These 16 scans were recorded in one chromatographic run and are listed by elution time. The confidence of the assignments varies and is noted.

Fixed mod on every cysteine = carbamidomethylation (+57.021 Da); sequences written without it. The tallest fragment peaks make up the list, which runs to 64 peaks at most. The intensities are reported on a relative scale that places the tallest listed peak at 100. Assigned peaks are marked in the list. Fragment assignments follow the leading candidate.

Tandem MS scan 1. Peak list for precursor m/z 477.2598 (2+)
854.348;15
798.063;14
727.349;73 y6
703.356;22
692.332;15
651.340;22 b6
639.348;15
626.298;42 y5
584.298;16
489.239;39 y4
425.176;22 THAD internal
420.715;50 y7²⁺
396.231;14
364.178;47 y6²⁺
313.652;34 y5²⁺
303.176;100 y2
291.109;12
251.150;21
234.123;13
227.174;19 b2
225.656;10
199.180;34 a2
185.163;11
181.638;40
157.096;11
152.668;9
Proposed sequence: LLTHADQR
Confidence: 99%
Competing matches: none close
Modified residues: none | Calculated monoisotopic mass: 952.5090 Da | Backbone bonds with an ion: 5 of 7

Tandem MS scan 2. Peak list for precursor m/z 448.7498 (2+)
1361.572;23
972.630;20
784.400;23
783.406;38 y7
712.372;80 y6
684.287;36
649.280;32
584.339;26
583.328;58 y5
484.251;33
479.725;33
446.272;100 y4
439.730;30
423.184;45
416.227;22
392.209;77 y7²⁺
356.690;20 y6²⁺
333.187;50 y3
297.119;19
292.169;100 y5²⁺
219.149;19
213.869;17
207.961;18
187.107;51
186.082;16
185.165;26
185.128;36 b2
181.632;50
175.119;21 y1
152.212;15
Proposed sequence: IAEHISAR
Confidence: 99%
Competing matches: none close
Modified residues: none | Calculated monoisotopic mass: 895.4876 Da | Backbone bonds with an ion: 6 of 7

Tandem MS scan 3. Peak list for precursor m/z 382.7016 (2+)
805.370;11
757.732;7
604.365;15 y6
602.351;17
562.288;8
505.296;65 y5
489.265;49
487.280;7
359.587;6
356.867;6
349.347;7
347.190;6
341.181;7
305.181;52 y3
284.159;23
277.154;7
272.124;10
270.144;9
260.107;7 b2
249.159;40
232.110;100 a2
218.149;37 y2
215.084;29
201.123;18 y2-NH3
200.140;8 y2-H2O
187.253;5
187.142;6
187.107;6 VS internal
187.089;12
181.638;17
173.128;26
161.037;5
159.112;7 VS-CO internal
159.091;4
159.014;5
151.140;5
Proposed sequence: CVSISAK
Confidence: 95%
Competing matches: none close
Modified residues: only the fixed ones | Calculated monoisotopic mass: 763.3898 Da | Backbone bonds with an ion: 4 of 6

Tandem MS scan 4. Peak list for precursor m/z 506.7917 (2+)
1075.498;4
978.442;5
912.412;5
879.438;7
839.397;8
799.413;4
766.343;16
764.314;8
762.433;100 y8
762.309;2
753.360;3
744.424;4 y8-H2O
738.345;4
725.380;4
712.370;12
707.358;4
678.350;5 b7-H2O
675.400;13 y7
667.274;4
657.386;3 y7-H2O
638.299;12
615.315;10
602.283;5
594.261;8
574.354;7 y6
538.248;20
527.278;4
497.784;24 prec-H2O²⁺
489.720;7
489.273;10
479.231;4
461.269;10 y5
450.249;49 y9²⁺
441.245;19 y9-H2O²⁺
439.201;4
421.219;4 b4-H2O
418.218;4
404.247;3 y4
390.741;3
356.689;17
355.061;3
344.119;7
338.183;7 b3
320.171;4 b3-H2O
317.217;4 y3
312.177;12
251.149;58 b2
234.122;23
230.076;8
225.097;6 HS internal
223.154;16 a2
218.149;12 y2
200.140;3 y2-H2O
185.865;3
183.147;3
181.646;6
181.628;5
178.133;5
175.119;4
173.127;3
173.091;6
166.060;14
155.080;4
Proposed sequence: LHSTIGSVAK
Confidence: 99%
Competing matches: none close
Modified residues: none | Calculated monoisotopic mass: 1011.5713 Da | Backbone bonds with an ion: 8 of 9

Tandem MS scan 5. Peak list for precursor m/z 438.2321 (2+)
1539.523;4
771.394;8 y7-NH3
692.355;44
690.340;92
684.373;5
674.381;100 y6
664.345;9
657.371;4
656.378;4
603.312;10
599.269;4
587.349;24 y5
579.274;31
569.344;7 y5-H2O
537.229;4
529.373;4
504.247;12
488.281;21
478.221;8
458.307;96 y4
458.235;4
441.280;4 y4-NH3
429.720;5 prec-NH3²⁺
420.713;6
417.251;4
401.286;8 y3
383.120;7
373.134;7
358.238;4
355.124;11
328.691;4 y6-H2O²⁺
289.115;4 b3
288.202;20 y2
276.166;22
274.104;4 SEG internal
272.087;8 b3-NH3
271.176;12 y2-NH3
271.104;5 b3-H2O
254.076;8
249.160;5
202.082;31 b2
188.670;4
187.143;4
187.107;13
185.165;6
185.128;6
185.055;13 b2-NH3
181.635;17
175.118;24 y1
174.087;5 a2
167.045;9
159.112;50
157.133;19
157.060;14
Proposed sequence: SNSEGLIR
Confidence: 99%
Competing matches: none close
Modified residues: none | Calculated monoisotopic mass: 874.4508 Da | Backbone bonds with an ion: 6 of 7

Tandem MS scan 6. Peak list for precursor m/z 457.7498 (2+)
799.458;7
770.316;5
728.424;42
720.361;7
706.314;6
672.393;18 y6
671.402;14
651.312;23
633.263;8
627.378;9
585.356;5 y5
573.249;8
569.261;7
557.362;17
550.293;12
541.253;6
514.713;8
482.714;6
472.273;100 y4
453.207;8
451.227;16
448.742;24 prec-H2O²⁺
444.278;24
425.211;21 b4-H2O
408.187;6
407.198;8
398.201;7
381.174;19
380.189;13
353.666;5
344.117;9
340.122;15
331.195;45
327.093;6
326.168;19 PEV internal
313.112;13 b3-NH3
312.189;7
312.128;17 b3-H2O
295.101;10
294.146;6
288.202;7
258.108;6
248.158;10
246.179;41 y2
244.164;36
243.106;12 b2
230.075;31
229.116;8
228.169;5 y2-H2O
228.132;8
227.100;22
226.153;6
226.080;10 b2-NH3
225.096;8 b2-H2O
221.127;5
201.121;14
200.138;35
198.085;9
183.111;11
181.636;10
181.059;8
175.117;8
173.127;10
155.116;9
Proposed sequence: QNSIPEVK
Confidence: 99%
Competing matches: none close
Modified residues: none | Calculated monoisotopic mass: 913.4869 Da | Backbone bonds with an ion: 4 of 7

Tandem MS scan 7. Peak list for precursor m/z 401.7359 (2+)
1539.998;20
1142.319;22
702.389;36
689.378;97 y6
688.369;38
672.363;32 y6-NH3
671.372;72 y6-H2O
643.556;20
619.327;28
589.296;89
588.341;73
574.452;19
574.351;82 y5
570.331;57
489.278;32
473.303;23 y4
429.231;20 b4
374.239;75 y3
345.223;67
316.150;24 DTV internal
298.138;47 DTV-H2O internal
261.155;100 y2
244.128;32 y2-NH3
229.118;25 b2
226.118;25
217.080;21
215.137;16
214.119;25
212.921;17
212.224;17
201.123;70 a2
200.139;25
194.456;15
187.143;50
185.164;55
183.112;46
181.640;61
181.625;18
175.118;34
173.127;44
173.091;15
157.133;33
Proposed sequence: LDTVINK
Confidence: 98%
Competing matches: none close
Modified residues: none | Calculated monoisotopic mass: 801.4596 Da | Backbone bonds with an ion: 5 of 6

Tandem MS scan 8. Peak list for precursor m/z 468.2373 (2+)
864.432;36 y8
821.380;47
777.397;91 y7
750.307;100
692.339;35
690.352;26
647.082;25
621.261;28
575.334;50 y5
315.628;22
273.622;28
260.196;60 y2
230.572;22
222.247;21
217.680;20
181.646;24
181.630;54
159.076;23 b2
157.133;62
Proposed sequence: ASSDSLDLK
Confidence: 99%
Competing matches: none close
Modified residues: none | Calculated monoisotopic mass: 934.4607 Da | Backbone bonds with an ion: 4 of 8

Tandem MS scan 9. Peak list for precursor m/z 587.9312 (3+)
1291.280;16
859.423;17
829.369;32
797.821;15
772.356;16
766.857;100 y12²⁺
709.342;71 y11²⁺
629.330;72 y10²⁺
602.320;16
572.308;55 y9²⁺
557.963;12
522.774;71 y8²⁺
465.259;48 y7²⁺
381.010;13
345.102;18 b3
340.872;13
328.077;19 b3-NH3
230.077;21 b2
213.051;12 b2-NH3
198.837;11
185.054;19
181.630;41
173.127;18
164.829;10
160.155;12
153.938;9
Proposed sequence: DNDCNVDLIENERR
Confidence: 90%
Competing matches: none close
Modified residues: only the fixed ones | Calculated monoisotopic mass: 1760.7748 Da | Backbone bonds with an ion: 6 of 13

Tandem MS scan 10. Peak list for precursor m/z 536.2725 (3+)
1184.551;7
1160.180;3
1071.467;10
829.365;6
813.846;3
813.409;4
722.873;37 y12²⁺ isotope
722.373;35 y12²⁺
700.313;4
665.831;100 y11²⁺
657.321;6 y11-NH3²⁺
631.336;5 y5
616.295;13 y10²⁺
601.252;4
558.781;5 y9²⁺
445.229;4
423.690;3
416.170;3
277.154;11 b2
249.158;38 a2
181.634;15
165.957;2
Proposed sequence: YLVDRDDVEQNLK
Confidence: 90%
Competing matches: none close
Modified residues: none | Calculated monoisotopic mass: 1605.7999 Da | Backbone bonds with an ion: 5 of 12

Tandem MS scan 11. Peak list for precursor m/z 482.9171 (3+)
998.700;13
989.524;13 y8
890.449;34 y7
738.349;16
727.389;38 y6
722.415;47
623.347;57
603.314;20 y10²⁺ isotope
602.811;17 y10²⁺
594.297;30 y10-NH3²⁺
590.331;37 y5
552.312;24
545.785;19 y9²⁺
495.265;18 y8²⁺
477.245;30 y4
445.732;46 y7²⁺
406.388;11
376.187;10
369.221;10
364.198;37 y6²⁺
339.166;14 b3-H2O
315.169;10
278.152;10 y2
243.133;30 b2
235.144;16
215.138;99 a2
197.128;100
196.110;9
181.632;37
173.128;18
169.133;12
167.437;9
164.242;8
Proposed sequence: EINTVYHLAQMK
Confidence: 99%
Competing matches: none close
Modified residues: none | Calculated monoisotopic mass: 1445.7337 Da | Backbone bonds with an ion: 8 of 11

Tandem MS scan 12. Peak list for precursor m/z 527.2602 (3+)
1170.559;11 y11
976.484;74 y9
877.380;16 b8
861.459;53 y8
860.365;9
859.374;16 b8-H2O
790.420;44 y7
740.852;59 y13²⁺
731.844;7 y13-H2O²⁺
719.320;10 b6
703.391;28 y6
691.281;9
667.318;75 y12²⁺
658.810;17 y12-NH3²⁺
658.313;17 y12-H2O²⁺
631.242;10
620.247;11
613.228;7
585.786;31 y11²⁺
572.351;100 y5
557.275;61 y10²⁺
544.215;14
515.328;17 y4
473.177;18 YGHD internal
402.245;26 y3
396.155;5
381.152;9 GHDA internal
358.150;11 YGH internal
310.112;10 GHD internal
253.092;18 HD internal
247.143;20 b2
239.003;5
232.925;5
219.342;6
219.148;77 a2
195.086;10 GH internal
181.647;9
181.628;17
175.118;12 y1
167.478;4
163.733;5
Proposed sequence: VFYGHDASMGLNLR
Confidence: 99%
Competing matches: none close
Modified residues: none | Calculated monoisotopic mass: 1578.7613 Da | Backbone bonds with an ion: 12 of 13

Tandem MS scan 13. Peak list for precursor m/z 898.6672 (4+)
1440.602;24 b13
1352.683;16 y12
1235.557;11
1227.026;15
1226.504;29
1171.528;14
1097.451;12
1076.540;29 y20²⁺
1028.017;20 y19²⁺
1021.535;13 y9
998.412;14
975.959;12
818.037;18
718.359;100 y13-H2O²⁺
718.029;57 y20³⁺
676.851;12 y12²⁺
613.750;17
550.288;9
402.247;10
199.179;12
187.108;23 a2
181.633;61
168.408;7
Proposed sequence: DVPMVDSHEATEEPPTTSTNTPSFPHLAQEQAK
Confidence: 60%
Competing matches: other, probability 40%

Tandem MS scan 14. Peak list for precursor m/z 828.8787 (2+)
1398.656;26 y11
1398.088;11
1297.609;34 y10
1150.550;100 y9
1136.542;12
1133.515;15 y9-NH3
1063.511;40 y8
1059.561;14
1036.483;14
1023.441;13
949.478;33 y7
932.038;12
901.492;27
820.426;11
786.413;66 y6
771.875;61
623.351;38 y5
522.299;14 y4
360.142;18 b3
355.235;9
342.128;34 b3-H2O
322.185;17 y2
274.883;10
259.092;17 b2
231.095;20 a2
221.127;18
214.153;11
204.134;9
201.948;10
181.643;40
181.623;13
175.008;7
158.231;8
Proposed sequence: EETFSNYYTTVFR
Confidence: 99%
Competing matches: none close
Modified residues: none | Calculated monoisotopic mass: 1655.7468 Da | Backbone bonds with an ion: 9 of 12

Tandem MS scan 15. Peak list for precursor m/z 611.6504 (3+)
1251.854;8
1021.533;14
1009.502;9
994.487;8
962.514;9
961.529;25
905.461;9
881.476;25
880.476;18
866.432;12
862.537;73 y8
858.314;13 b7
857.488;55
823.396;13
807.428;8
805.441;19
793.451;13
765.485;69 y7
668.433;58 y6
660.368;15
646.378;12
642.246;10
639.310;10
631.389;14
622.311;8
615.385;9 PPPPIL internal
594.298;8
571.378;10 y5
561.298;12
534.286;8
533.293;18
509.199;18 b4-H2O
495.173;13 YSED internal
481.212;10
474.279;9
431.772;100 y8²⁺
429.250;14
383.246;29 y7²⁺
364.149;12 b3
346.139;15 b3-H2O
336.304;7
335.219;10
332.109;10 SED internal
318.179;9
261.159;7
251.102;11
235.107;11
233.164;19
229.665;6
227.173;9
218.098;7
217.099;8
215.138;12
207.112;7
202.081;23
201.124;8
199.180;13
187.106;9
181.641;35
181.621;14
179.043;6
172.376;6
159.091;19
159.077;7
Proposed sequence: ESFYSEDIPPPPILTK
Confidence: 90%
Competing matches: none close
Modified residues: none | Calculated monoisotopic mass: 1831.9244 Da | Backbone bonds with an ion: 6 of 15

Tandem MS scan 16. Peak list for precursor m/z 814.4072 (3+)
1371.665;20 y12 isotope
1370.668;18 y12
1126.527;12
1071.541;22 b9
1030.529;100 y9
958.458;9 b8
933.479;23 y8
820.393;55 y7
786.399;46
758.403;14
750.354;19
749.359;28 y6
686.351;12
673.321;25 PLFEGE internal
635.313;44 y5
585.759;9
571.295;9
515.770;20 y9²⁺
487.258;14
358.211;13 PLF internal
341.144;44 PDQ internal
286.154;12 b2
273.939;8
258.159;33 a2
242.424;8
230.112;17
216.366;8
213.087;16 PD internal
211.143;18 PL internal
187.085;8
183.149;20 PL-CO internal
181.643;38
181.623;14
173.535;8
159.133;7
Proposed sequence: WVPLFEGELPDQPLANPFSER
Confidence: 90%
Competing matches: none close
Modified residues: none | Calculated monoisotopic mass: 2440.2063 Da | Backbone bonds with an ion: 8 of 20

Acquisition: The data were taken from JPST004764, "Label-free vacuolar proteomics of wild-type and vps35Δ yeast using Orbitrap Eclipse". Species sampled: Saccharomyces cerevisiae. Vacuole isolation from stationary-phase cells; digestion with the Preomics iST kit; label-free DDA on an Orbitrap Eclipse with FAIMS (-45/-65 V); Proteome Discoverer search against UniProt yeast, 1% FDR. Sample conditions: strain: BY4741; material: isolated vacuoles; genotype: vps35 deletion; time: stationary phase. enzyme=trypsin. Instrument: Orbitrap Eclipse (fragmentation by HCD).